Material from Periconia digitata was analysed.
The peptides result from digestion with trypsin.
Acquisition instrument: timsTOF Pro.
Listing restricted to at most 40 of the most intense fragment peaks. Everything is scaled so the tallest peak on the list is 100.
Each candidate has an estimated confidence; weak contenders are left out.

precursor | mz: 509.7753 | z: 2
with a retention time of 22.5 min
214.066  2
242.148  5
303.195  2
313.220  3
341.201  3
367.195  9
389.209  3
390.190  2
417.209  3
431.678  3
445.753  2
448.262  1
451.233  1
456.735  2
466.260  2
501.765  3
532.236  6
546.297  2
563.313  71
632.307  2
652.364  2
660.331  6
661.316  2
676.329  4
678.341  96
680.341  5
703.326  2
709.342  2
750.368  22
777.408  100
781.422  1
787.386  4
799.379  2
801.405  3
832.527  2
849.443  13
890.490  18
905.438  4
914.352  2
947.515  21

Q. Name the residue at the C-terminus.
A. That is lysine (K).

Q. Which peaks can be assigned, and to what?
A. {"367.195": "y3", "466.260": "y4", "563.313": "y5", "678.341": "y6", "777.408": "y7", "389.209": "y7++", "890.490": "y8", "445.753": "y8++", "947.515": "y9", "242.148": "b3", "652.364": "b7", "660.331": "y6-H2O", "661.316": "y6-NH3", "417.209": "int. PVGY"}

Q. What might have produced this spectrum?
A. AGLVDPVGYK [99%]

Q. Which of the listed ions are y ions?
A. y3, y4, y5, y6, y7, y8 and y9.

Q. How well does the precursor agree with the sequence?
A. Calculation gives m/z 509.7820, hence an error of -13.2 ppm.

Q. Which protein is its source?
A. choline-phosphate cytidylyltransferase (PDIGIT_LOCUS11350, A0A9W4XNP4), residues 283 to 292.

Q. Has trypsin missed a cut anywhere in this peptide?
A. No missed cleavages.